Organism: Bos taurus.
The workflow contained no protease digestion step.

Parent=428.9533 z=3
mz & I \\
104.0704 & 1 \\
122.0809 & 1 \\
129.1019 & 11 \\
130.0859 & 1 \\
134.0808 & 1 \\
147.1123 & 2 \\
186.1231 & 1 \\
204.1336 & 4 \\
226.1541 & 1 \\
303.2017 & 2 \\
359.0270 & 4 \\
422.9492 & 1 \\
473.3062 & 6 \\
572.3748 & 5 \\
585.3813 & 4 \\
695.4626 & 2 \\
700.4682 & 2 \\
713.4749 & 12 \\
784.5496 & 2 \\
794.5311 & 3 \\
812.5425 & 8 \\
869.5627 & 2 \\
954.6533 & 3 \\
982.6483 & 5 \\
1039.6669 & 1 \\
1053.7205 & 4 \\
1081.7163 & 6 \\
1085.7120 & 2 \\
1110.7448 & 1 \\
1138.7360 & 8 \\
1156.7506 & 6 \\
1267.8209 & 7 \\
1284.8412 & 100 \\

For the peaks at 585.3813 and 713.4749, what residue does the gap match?
Gap of 128.0936 observed, consistent with residue mass 128.0950 for lysine (K).

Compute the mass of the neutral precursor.
1283.838 Da, obtained as 3 × (m/z − 1.00728).

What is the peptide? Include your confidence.
AKRTKKVGIVGK (firm)

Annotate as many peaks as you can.
precursor (1284.8412), b6 (713.4749), y1-H2O (129.1019), b7 (812.5425), b11 (1138.7360), b10 (1081.7163), y5 (473.3062), y6 (572.3748), b9 (982.6483), a10 (1053.7205), b5 (585.3813), y2 (204.1336), b7-H2O (794.5311), a9 (954.6533), y3 (303.2017), b8 (869.5627), y10 (1085.7120), y1 (147.1123), a7 (784.5496), b6-H2O (695.4626), y7 (700.4682), precursor-H2O³⁺ (422.9492), y1-NH3 (130.0859), a11 (1110.7448), y2-H2O (186.1231)